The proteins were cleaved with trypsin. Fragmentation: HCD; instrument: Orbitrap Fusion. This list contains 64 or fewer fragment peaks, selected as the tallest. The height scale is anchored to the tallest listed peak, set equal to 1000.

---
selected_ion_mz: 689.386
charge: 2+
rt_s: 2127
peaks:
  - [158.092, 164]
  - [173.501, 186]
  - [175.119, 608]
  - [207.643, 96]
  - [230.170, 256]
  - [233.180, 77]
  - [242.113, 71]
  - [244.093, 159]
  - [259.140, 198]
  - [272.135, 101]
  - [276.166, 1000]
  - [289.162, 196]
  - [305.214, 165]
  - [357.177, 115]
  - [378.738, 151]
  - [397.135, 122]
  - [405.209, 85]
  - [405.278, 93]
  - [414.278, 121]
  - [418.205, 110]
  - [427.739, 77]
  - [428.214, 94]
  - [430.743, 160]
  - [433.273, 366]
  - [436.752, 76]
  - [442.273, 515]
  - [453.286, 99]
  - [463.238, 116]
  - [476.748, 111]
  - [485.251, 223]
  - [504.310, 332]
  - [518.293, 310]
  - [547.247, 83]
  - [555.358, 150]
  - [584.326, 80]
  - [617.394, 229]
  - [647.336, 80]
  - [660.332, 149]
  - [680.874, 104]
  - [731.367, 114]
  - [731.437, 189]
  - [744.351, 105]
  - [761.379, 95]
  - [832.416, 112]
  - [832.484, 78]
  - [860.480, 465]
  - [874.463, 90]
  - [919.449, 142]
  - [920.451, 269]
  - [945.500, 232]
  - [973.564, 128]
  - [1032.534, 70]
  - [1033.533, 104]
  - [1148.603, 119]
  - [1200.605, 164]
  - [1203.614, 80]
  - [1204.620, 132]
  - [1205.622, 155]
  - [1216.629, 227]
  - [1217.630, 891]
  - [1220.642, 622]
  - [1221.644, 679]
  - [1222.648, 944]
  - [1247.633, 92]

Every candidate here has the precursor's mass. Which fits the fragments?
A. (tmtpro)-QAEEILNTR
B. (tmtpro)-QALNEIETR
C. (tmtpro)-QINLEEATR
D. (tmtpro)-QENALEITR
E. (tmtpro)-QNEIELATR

The answer is (tmtpro)-QALNEIETR, option B. Compare the matched b and y ions: 6 for A, 14 for B, 5 for C, 6 for D and 4 for E.

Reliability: 99%
Peak annotations: 175.119 y1, 276.166 y2, 405.209 y3, 518.293 y4, 647.336 y5, 761.379 y6, 874.463 y7, 945.500 y8, 433.273 b1, 504.310 b2, 617.394 b3, 731.437 b4, 860.480 b5, 973.564 b6, 158.092 y1-17, 259.140 y2-17, 744.351 y6-17, 405.278 a1, 832.484 a5, 680.874 prec-17^2, 357.177 internal LNE, 428.214 internal ALNE, 305.214 intact tag